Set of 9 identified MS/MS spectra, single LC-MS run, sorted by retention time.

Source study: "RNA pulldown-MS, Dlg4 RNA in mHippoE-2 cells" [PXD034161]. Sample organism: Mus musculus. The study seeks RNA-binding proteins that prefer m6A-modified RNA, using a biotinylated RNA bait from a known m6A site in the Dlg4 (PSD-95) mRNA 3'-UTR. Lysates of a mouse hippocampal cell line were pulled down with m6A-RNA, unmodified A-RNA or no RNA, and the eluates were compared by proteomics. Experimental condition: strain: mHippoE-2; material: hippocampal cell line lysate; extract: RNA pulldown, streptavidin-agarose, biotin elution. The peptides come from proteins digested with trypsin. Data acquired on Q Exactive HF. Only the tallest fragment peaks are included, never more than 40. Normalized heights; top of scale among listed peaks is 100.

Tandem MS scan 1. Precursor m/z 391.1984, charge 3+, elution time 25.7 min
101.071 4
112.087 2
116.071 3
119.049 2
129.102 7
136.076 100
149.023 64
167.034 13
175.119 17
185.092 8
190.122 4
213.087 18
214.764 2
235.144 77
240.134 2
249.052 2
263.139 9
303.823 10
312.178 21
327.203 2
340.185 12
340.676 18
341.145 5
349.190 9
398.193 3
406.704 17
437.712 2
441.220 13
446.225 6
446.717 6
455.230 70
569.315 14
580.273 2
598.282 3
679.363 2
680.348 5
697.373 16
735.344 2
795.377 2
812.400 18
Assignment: YVPDQKEHR [almost certain, 99%]
Formula: C51H78N16O16
Monoisotopic mass: 1170.5782 Da
Precursor error: -4.1 ppm
Share of listed intensity explained: 82%
Cleavages seen: 7 of 8
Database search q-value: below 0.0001
Annotated peaks: Imm-Q 101.071, Imm-R-NH3 112.087, Imm-Y 136.076, y(1)+ 175.119, int(PD-CO) 185.092, int(PD) 213.087, a(2)+ 235.144, b(2)+ 263.139, y(7)+++ 303.823, y(2)+ 312.178, y(5)-H2O++ 340.185, y(5)-NH3++ 340.676, int(PDQ) 341.145, y(5)++ 349.190, y(6)-NH3++ 398.193, y(6)++ 406.704, y(3)+ 441.220, y(7)-H2O++ 446.225, y(7)-NH3++ 446.717, y(7)++ 455.230, y(4)+ 569.315, int(PDQKE) 598.282, y(5)-H2O+ 679.363, y(5)-NH3+ 680.348, y(5)+ 697.373, int(PDQKEH) 735.344, y(6)-NH3+ 795.377, y(6)+ 812.400

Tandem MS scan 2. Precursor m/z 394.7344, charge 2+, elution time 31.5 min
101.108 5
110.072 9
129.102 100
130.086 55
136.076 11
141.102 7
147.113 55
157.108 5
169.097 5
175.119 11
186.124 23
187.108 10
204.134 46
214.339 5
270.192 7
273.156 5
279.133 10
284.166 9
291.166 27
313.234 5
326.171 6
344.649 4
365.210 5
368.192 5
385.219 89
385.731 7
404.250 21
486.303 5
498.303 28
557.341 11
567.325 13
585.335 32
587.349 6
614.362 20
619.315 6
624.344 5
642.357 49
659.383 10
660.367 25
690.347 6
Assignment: RLDISGK [almost certain, 99%]
Formula: C33H61N11O11
Monoisotopic mass: 787.4552 Da
Precursor error: -1.2 ppm
Share of listed intensity explained: 82%
Cleavages seen: 5 of 6
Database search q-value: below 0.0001
Annotated peaks: Imm-K 101.108, y(1)-H2O+ 129.102, y(1)-NH3+ 130.086, y(1)+ 147.113, y(2)-H2O+ 186.124, y(2)-NH3+ 187.108, y(2)+ 204.134, b(2)+ 270.192, y(3)-H2O+ 273.156, b(5)-H2O++ 284.166, y(3)+ 291.166, b(3)-NH3+ 368.192, b(3)+ 385.219, p-H2O++ 385.731, y(4)+ 404.250, b(4)+ 498.303, a(5)+ 557.341, b(5)-H2O+ 567.325, b(5)+ 585.335, a(6)+ 614.362, b(6)-H2O+ 624.344, b(6)+ 642.357

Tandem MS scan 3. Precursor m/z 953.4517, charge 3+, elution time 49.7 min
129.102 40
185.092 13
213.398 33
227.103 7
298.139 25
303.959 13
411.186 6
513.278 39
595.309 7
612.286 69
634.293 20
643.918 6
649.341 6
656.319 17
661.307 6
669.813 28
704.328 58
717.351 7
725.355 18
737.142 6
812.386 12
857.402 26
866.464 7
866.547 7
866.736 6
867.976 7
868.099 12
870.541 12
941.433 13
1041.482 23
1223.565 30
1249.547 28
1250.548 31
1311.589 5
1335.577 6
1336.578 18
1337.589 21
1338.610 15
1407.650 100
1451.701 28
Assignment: TPSKDQEAPSPEALPSPGQESPDGPSPR [highly likely, 90%]
Formula: C120H188N34O47
Monoisotopic mass: 2857.3366 Da
Precursor error: -1.2 ppm
Share of listed intensity explained: 69%
Cleavages seen: 10 of 27
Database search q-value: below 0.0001
Annotated peaks: int(PS) 185.092, int(PE) 227.103, int(EAP) 298.139, int(PSPE) 411.186, y(5)+ 513.278, int(PSPEAL) 595.309, y(12)++ 612.286, b(12)++ 634.293, b(13)++ 669.813, y(14)++ 704.328, b(14)-H2O++ 717.351, y(7)+ 725.355, y(8)+ 812.386, b(8)+ 857.402, y(9)+ 941.433, b(10)+ 1041.482, y(12)+ 1223.565, b(12)-NH3+ 1250.548, b(13)+ 1338.610, y(14)+ 1407.650, b(14)+ 1451.701

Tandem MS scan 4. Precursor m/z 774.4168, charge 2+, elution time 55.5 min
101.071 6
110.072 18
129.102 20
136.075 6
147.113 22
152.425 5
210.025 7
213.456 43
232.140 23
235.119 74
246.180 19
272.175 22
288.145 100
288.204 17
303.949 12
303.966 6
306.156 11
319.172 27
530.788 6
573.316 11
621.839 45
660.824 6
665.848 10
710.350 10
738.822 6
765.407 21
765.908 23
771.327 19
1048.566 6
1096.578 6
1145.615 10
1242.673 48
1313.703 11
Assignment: HPAPPPSNYDILVK [highly likely, 90%]
Formula: C72H110N18O20
Monoisotopic mass: 1546.8144 Da
Precursor error: +3.0 ppm
Share of listed intensity explained: 66%
Cleavages seen: 6 of 13
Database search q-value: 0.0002
Annotated peaks: Imm-H 110.072, y(1)-H2O+ 129.102, Imm-Y 136.075, y(1)+ 147.113, b(2)+ 235.119, y(2)+ 246.180, b(3)-H2O+ 288.145, b(3)+ 306.156, y(10)++ 573.316, y(11)++ 621.839, p-H2O++ 765.407, p-H2O++ iso1 765.908, y(9)+ 1048.566, y(10)+ 1145.615, y(11)+ 1242.673, y(12)+ 1313.703

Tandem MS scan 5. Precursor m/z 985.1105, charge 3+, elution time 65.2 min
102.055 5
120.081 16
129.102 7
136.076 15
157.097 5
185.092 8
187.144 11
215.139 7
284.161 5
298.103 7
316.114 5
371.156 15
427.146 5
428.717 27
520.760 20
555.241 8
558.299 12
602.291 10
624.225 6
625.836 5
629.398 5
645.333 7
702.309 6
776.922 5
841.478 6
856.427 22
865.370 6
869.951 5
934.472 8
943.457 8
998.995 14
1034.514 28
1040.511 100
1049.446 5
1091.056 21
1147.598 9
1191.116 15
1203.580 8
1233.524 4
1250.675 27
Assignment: TISIDENM(ox)EPSPTGDFYPSPNSPAAGSR [highly likely, 90%]
Formula: C125H189N33O48S
Monoisotopic mass: 2952.3083 Da
Precursor error: +0.4 ppm
Share of listed intensity explained: 62%
Cleavages seen: 9 of 27
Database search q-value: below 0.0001
Annotated peaks: Imm-E 102.055, Imm-F 120.081, Imm-Y 136.076, int(PS-CO) 157.097, int(PS) 185.092, a(2)+ 187.144, b(2)+ 215.139, b(3)-H2O+ 284.161, int(PTGD) 371.156, y(9)++ 428.717, y(11)++ 520.760, int(PSPTGD) 555.241, y(6)+ 558.299, y(12)++ 602.291, y(7)+ 645.333, y(9)+ 856.427, y(10)+ 943.457, y(11)+ 1040.511, b(9)+ 1049.446, y(12)+ 1203.580, b(11)+ 1233.524

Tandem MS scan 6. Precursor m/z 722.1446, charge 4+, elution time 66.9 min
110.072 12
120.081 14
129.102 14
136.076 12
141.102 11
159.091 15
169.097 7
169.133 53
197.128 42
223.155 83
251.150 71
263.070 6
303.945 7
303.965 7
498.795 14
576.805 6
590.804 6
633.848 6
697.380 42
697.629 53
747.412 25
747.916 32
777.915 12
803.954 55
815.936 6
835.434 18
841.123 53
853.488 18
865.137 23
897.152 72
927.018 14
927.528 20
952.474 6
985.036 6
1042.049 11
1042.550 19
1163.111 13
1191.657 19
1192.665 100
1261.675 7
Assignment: VPPAPVNKDDFVLVQRPGPGLSQEAVR [highly likely, 90%]
Formula: C129H209N37O38
Monoisotopic mass: 2884.5559 Da
Precursor error: -2.3 ppm
Share of listed intensity explained: 56%
Cleavages seen: 10 of 26
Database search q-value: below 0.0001
Annotated peaks: Imm-F 120.081, int(PA-CO) 141.102, int(PA) 169.097, a(2)+ 169.133, b(2)+ 197.128, b(11)++ 590.804, y(12)++ 633.848, y(26)++++ 697.380, y(26)++++ iso1 697.629, y(14)++ 747.412, y(14)++ iso1 747.916, y(15)++ 803.954, y(23)+++ 841.123, y(16)++ 853.488, y(25)+++ 897.152, y(17)++ 927.018, y(17)++ iso1 927.528, y(19)++ 1042.049, y(19)++ iso1 1042.550, y(21)++ 1163.111

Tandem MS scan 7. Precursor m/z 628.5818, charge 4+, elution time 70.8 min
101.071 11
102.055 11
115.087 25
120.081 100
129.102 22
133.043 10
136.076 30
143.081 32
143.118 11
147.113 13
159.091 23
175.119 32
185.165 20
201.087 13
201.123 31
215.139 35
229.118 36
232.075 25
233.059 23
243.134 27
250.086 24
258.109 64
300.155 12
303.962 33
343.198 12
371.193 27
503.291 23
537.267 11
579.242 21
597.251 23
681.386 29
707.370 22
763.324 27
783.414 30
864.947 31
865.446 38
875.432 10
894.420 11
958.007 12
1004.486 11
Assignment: AADLVEALYGM(ox)PHNNQEIILKR [highly likely, 90%]
Formula: C110H179N31O34S
Monoisotopic mass: 2510.2951 Da
Precursor error: +1.2 ppm
Share of listed intensity explained: 35%
Cleavages seen: 6 of 21
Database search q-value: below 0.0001
Annotated peaks: Imm-Q 101.071, Imm-E 102.055, a(2)+ 115.087, Imm-Y 136.076, b(2)+ 143.081, y(1)+ 175.119, b(3)+ 258.109, int(ADL) 300.155, a(4)+ 343.198, b(4)+ 371.193, y(11)++ 681.386, y(14)++ 864.947, y(14)++ iso1 865.446

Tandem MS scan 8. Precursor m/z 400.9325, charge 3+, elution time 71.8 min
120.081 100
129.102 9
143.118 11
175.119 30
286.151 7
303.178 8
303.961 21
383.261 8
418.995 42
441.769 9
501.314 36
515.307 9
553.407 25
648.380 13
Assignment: KVLVLFVVQR [highly likely, 90%]
Formula: C58H101N15O12
Monoisotopic mass: 1199.7754 Da
Precursor error: +0.2 ppm
Share of listed intensity explained: 67%
Cleavages seen: 4 of 9
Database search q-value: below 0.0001
Annotated peaks: Imm-F 120.081, y(1)+ 175.119, y(2)-NH3+ 286.151, y(2)+ 303.178, y(4)+ 501.314, b(5)+ 553.407, y(5)+ 648.380

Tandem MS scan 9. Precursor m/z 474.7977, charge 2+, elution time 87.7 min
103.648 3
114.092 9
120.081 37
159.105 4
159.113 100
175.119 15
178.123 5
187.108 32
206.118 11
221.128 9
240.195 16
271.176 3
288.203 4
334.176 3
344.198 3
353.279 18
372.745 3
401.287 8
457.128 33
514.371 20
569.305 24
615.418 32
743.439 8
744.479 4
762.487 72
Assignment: SVFTLLLR [almost certain, 99%]
Formula: C45H77N11O11
Monoisotopic mass: 947.5804 Da
Precursor error: +0.5 ppm
Share of listed intensity explained: 70%
Cleavages seen: 6 of 7
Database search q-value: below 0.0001
Annotated peaks: Imm-F 120.081, a(2)+ 159.113, y(1)+ 175.119, b(2)+ 187.108, y(2)-NH3+ 271.176, y(2)+ 288.203, b(3)+ 334.176, y(6)-H2O++ 372.745, y(3)+ 401.287, y(4)+ 514.371, y(5)+ 615.418, y(6)-H2O+ 744.479, y(6)+ 762.487